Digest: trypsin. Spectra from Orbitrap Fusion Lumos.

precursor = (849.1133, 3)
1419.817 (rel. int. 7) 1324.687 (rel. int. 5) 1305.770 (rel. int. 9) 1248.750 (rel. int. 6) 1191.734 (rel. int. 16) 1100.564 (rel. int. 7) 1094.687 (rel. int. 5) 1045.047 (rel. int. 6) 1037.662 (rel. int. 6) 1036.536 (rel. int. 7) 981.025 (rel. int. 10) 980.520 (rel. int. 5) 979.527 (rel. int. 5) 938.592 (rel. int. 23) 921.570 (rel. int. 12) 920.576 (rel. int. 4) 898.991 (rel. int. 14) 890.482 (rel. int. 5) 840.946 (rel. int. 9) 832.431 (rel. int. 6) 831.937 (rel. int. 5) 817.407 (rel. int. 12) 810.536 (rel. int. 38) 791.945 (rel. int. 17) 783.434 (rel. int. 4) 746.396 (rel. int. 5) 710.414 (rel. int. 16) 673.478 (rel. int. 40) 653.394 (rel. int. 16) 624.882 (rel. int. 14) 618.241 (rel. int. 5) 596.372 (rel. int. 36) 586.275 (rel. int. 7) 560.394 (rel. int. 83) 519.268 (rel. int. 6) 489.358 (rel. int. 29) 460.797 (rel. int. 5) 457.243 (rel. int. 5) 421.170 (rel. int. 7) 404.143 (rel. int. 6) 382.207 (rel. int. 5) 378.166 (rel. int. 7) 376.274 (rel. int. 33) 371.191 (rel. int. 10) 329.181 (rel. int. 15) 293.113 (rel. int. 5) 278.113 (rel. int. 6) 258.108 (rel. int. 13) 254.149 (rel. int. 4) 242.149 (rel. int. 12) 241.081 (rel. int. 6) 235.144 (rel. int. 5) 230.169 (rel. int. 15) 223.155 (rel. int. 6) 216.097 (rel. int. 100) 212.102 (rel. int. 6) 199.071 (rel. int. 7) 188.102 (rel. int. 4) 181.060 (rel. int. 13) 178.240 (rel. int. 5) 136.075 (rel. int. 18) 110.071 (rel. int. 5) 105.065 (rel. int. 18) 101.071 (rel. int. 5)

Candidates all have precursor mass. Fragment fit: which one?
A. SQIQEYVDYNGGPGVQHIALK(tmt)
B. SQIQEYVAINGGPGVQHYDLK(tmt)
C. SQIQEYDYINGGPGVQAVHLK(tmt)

A

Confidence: almost certain, 99%
Ions assigned: y_1+ = 376.274; y_2+ = 489.358; y_3+ = 560.394; y_4+ = 673.478; y_5+ = 810.536; y_6+ = 938.592; y_7+ = 1037.662; y_8+ = 1094.687; y_9+ = 1191.734; y_9++ = 596.372; y_10+ = 1248.750; y_10++ = 624.882; y_11+ = 1305.770; y_11++ = 653.394; y_12+ = 1419.817; y_12++ = 710.414; y_13++ = 791.945; y_15++ = 898.991; y_16++ = 980.520; y_17++ = 1045.047; b_2+ = 216.097; b_3+ = 329.181; b_4+ = 457.243; b_5+ = 586.275; y_6-NH3+ = 921.570; y_13-NH3++ = 783.434; y_14-NH3++ = 840.946; y_15-NH3++ = 890.482; y_17-NH3++ = 1036.536; y_18-NH3++ = 1100.564; b_2-NH3+ = 199.071; a_2+ = 188.102; internal GGP = 212.102; internal QI = 242.149; internal PGV = 254.149; internal QE = 258.108; internal YN = 278.113; internal EY = 293.113; internal IQE = 371.191; internal YVD = 378.166; internal PGVQ = 382.207; internal QEY = 421.170; internal PGVQH = 519.268; imm(Q) = 101.071; imm(H) = 110.071; imm(Y) = 136.075; cleaved tag = 230.169; y_16++ M+1 = 981.025